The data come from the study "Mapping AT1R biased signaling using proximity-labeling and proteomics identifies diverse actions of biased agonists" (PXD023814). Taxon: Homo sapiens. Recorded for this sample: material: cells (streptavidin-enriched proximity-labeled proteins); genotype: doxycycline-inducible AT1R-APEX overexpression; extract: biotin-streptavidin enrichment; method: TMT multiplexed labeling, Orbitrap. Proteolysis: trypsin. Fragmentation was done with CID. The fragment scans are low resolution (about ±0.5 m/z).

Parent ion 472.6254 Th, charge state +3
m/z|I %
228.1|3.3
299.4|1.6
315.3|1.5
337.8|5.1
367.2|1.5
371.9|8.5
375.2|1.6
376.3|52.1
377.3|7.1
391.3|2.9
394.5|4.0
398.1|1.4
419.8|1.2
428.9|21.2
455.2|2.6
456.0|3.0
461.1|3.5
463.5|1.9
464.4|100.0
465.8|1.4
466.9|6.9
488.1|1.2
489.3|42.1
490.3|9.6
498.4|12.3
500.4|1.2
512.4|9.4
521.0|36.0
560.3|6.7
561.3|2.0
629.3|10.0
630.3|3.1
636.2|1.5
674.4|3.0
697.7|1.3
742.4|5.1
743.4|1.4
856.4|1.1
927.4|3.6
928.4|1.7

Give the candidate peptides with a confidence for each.
[TMT6plex]-AQAELNALK[TMT6plex]
Probability correct: 99%
Runners-up: none

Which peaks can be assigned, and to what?
464.4: b(7)^2, 376.3: y(1), 489.3: y(2), 521.0: b(8)^2, 428.9: b(6)^2, 629.3: b(4), 490.3: y(2)+i, 371.9: b(5)^2, 377.3: y(1)+i, 560.3: y(3), 742.4: b(5), 337.8: y(4)^2, 394.5: y(5)^2, 927.4: b(7), 630.3: b(4)+i, 674.4: y(4), 455.2: b(7)-18^2, 561.3: y(3)+i, 928.4: b(7)+i, 743.4: b(5)+i, 856.4: b(6)